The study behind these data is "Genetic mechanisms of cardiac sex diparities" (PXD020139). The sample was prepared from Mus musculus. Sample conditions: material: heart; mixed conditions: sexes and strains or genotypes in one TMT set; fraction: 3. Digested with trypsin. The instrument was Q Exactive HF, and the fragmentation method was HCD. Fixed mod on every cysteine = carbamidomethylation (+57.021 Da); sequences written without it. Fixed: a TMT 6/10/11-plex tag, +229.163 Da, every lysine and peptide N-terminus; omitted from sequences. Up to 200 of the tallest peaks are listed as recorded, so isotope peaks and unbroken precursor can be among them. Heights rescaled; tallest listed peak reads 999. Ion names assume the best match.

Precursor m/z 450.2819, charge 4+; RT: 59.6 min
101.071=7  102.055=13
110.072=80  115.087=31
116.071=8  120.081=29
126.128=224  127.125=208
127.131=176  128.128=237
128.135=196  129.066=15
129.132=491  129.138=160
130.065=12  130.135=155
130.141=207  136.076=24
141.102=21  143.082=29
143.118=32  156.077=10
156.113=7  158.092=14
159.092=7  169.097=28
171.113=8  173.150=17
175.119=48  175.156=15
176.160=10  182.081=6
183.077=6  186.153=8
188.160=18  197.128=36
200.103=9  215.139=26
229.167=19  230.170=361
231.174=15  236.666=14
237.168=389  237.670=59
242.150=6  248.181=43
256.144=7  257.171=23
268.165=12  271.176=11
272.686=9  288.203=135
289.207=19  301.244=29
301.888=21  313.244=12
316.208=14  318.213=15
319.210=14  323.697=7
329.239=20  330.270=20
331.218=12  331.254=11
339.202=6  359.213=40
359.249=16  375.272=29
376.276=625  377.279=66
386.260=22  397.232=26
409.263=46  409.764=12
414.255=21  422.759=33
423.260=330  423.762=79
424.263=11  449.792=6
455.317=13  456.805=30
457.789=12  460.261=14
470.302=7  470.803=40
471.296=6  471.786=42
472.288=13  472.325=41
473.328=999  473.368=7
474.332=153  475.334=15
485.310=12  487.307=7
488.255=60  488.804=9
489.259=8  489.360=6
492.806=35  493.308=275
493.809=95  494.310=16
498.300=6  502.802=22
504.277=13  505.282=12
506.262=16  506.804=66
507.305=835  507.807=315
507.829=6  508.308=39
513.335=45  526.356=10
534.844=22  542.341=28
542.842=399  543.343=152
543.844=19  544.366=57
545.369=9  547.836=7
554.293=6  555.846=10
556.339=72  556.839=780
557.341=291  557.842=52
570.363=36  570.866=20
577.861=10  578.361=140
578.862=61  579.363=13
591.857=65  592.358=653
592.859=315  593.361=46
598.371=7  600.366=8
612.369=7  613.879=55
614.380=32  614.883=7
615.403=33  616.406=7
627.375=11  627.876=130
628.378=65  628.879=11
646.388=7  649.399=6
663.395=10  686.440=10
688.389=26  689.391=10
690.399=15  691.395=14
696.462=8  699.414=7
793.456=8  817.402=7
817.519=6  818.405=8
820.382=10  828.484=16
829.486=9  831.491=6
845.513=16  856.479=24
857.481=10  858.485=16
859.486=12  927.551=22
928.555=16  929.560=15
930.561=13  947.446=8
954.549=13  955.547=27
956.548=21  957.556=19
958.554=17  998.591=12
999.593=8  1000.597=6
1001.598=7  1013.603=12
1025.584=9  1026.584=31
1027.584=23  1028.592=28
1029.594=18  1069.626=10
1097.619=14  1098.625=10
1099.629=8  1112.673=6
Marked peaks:
102.055: immonium E
115.087: internal-AA-CO
126.128: reporter ion
127.125: reporter ion
127.131: reporter ion
128.128: reporter ion
128.135: reporter ion
129.132: reporter ion
129.138: reporter ion
130.135: reporter ion
130.141: reporter ion
141.102: internal-PA-CO
143.082: internal-AA
143.118: internal-AV-CO
169.097: internal-PA
171.113: internal-AV
230.170: intact tag
231.174: intact tag iso1
237.168: y2 2+
237.670: y2 2+ iso1
242.150: internal-AVA
268.165: internal-PAV
272.686: y3 2+
331.218: a1
339.202: internal-PAVA
359.213: b1
359.249: y1-NH3
376.276: y1
377.279: y1 iso1
414.255: b3-H2O 2+
423.260: b3 2+
423.762: b3 2+ iso1
424.263: b3 2+ iso2
455.317: y2-H2O
460.261: a2
471.786: b4 2+
472.288: b4 2+ iso1
473.328: y2
474.332: y2 iso1
475.334: y2 iso2
487.307: internal-EK
488.255: b2
489.259: b2 iso1
498.300: b5-H2O 2+
507.305: b5 2+
507.807: b5 2+ iso1
508.308: b5 2+ iso2
526.356: y3-H2O
544.366: y3
545.369: y3 iso1
547.836: b6-H2O 2+
556.839: b6 2+
557.341: b6 2+ iso1
557.842: b6 2+ iso2
592.358: b7 2+
592.859: b7 2+ iso1
593.361: b7 2+ iso2
598.371: y4-NH3
615.403: y4
616.406: y4 iso1
627.876: b8 2+
628.378: b8 2+ iso1
628.879: b8 2+ iso2
663.395: b9 2+
686.440: y5
817.519: a3
828.484: b3-NH3
829.486: b3-NH3 iso1
845.513: b3
1013.603: b5
1112.673: b6
Best candidate: EEKPAVAAAPK (confidence 0.99)
Mods: only the fixed ones; Mass error: +0.9 ppm; Explained intensity: 73%; Cleavages seen: 10 of 10; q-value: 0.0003; Protein: Alpha-crystallin B chain (Cryab, P23927); Location: 164-174; Precursor neutral mass: 1797.098 Da; Residues the ladder does not order: none